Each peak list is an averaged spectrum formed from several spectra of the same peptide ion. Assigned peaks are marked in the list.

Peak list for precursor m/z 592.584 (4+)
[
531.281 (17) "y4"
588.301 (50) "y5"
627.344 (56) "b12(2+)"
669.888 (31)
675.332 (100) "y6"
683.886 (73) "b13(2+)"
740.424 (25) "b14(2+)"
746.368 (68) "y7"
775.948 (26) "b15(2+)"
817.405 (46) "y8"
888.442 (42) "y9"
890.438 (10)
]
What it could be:
1) SRPSKPSPLFVGLIAAASGQLDR	90%
Modified residues: none | Chemical formula: C105H175N31O31 | Calculated monoisotopic mass: 2366.3070 Da | Explained intensity: 92% | Bonds covered: 8 of 22

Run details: The analysed material came from Zea mays. Fragmentation mode: CID.